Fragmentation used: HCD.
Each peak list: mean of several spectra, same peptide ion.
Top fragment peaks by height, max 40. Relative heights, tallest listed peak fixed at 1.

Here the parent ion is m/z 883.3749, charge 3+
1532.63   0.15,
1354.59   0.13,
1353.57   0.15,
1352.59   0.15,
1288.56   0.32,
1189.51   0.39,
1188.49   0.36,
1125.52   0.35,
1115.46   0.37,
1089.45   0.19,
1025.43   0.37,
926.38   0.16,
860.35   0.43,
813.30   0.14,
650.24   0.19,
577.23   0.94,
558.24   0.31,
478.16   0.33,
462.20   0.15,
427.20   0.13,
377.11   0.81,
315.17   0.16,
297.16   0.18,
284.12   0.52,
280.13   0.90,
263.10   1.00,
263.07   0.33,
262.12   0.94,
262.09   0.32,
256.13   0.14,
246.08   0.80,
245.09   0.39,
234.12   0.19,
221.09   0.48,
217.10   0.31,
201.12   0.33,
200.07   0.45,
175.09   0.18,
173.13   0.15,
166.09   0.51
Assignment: VTNM(ox)DPADTATYYC(cam)ARDM(ox)IFNF (prob. 90%)
Residues the ladder does not order: V1-T2, P6-D8, T9-Y12, C14-I19
Assignments:
166.09 y1+
280.13 y2+
427.20 y3+
1189.51 y9+
1352.59 y10+
201.12 b2+
315.17 b3+
462.20 b4+
577.23 b5+
860.35 b8+
262.12 y2-H2O+
263.10 y2-NH3+
1125.52 y9-CH4SO+
1288.56 y10-CH4SO+
297.16 b3-H2O+
1115.46 b11-H2O+
173.13 a2+
284.12 int(DPA)
377.11 int(NM(ox)D)
478.16 int(TNM(ox)D)